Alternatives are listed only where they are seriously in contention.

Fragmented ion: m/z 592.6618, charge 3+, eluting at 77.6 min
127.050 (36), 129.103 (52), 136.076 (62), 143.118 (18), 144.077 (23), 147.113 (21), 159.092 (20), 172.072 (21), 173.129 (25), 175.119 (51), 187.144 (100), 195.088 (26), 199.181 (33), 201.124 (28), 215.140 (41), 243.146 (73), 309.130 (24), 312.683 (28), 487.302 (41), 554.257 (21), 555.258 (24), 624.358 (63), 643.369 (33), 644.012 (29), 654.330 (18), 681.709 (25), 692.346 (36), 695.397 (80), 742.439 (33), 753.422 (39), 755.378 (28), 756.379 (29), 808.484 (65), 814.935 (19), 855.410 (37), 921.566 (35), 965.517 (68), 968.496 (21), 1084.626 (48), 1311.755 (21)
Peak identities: 175.119 (y1); 487.302 (y4); 624.358 (y5); 312.683 (y5++); 695.397 (y6); 808.484 (y7); 921.566 (y8); 1084.626 (y9); 1311.755 (y11); 753.422 (y13++); 172.072 (b1); 692.346 (b6); 855.410 (b7); 968.496 (b8); 144.077 (a1); 243.146 (a2); 195.088 (int GH); 309.130 (int GHN); 136.076 (Imm-Y)
Sequences that fit:
#1 [+57.0215]-NVGHNIYILAHQLAR (confidence 85%)
#2 other (confidence 15%)
Precursor mass error: +2.5 ppm | Intensity explained: 53% | Bonds covered: 10 of 14 | Measured neutral mass: 1774.964 Da | Order not fixed by the main ion series: G3-H4, N5-I6, Q12-A14

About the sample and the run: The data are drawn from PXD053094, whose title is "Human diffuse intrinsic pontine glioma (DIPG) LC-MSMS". The specimen is from Homo sapiens. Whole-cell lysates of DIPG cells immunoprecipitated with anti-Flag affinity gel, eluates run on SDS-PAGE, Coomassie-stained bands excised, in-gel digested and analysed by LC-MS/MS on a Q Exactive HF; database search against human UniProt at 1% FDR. Sample details: material: anti-Flag immunoprecipitate from whole-cell lysate; extract: Flag affinity pull-down, SDS-PAGE gel bands. For digestion, trypsin was used. For these measurements the instrument was Q Exactive HF and fragmentation was done by HCD.